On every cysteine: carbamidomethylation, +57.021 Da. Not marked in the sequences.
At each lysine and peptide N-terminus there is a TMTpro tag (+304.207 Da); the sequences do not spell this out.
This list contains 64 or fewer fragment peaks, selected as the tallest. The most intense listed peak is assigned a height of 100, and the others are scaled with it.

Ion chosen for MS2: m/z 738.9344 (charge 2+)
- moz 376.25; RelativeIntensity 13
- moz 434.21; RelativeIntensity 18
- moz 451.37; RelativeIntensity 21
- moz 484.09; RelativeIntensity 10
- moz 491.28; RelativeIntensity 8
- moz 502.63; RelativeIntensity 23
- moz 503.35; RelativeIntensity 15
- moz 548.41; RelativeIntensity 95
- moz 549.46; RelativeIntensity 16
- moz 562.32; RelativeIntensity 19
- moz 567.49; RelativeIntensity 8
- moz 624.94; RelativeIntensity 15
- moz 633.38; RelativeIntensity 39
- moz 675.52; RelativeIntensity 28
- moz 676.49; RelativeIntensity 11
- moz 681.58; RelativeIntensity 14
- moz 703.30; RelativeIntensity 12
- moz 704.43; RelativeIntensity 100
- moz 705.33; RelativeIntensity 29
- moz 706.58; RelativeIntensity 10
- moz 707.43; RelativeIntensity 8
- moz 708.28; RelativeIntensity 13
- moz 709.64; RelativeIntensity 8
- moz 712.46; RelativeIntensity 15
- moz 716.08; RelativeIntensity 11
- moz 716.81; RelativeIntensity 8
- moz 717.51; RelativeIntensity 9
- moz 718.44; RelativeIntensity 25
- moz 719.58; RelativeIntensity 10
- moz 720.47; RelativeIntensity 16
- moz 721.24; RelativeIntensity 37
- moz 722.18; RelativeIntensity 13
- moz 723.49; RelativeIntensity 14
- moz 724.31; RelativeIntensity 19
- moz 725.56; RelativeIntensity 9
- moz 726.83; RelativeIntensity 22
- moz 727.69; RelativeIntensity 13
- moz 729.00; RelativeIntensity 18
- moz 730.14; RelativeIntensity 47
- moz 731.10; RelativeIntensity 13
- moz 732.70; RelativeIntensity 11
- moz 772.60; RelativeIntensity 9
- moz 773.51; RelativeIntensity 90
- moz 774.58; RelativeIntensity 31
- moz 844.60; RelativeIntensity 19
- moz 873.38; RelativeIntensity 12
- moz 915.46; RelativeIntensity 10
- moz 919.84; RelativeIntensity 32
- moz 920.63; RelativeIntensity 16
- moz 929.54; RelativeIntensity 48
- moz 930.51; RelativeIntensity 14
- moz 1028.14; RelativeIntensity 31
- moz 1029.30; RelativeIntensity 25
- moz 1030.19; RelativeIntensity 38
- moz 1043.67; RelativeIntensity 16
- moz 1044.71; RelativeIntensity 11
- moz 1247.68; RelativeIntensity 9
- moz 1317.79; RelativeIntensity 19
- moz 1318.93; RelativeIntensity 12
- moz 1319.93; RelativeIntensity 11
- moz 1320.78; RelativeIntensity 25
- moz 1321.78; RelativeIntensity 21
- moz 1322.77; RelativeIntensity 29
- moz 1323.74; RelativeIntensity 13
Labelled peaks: 434.21: b1; 451.37: y1; 491.28: b2; 548.41: y2; 549.46: y2 iso1; 562.32: b3; 633.38: b4; 676.49: y3; 704.43: b5; 705.33: b5 iso1; 730.14: prec-H2O++; 773.51: y4; 774.58: y4 iso1; 844.60: y5; 915.46: y6; 929.54: b7; 930.51: b7 iso1; 1043.67: y8; 1044.71: y8 iso1
Interpretation: EGAAAPQPK
Estimated probability: 99%
Modifications: only the fixed ones; Formula: C53[13C]14H111N13[15N]4O19; Calculated mass: 1475.8593 Da; Explained intensity: 46%; Cleavages seen: 8 of 8; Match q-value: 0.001; Protein: Inactive rhomboid protein 1 (RHBDF1, Q96CC6); Residues: 329-337; Organism: Homo sapiens; Residues whose order the peaks leave open: none

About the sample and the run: Taxonomy: Homo sapiens. Experimental condition: strain: HEK293A; material: cells; extract: streptavidin pulldown of biotinylated proteins; multiplexed conditions: Galphaq(Q209L)-TurboID, Galphaq(wild type)-TurboID, TurboID-CaaX control. The proteins underwent trypsin digestion. These are CID spectra acquired on Orbitrap Fusion. MS2 resolution: low (0.5 m/z tolerance).